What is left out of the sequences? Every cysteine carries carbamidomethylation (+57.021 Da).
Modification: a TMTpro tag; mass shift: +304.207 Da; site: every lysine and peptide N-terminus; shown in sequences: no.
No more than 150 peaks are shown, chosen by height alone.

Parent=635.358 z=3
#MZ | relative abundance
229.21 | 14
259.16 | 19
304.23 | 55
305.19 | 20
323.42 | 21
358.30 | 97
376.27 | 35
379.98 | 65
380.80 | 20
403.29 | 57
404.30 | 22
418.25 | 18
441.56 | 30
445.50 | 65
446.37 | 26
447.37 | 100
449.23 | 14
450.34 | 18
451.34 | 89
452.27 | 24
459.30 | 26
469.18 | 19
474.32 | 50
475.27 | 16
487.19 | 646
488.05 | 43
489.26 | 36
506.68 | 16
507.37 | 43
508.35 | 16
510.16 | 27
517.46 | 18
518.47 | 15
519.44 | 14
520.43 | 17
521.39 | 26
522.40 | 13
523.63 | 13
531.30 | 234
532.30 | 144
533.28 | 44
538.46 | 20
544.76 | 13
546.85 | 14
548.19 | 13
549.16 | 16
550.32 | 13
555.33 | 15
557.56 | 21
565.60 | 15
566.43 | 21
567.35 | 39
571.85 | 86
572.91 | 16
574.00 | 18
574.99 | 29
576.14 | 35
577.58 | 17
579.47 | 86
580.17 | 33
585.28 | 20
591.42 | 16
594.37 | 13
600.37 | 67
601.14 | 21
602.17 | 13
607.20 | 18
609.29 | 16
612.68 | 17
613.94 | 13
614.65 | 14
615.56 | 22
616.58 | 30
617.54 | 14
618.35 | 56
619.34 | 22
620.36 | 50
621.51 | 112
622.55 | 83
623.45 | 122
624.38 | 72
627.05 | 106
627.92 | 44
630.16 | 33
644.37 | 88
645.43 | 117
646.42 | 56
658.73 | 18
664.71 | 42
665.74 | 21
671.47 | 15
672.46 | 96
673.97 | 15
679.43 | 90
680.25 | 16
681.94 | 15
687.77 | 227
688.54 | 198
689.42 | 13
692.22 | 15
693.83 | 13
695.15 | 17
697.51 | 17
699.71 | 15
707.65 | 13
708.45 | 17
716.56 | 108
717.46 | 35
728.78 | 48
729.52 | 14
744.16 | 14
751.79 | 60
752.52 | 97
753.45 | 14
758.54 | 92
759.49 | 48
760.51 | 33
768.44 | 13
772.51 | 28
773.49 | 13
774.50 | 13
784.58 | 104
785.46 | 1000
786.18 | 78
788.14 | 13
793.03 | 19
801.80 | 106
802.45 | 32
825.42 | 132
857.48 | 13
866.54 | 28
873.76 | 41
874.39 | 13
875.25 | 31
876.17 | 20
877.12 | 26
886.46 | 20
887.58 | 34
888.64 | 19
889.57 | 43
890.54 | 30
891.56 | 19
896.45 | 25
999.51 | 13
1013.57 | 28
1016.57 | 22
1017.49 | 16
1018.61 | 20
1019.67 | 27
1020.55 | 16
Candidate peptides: {"VLQLMENQIGAVER": "very likely"}
Mods: only the fixed ones
Chemical formula: C76[13C]7H143N21[15N]2O25S
Matched intensity: 17%
Backbone bonds with an ion: 10 of 13
Precursor neutral mass: 1903.052 Da
Fragment matches:
mz,ion
531.30,y5
687.77,b9²⁺
645.43,b3
621.51,y11-H2O²⁺
758.54,b4
644.37,y6
403.29,y3
646.42,b3 isotope
304.23,y2
474.32,y4
759.49,b4 isotope
889.57,b5
376.27,a1
890.54,b5 isotope
772.51,y7
1018.61,b6
475.27,y4 isotope
773.49,y7 isotope

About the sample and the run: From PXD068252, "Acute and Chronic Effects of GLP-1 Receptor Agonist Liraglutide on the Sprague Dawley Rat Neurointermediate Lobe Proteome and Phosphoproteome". In terms of species, the sample is from Rattus norvegicus. Trypsin digestion, TMTpro 16-plex labelling, high pH reversed-phase fractionation (20 fractions), optional TiO2/FeNTA phosphopeptide enrichment, nano-LC-MS/MS on Orbitrap Fusion Lumos. Experimental condition: material: neurointermediate lobe of pituitary; strain: Sprague Dawley; fraction: 12. Enzymatic digestion was performed using trypsin. MS2 spectra: CID, acquired on Orbitrap Fusion Lumos. Fragments were measured at unit resolution, so match them within 0.5 m/z.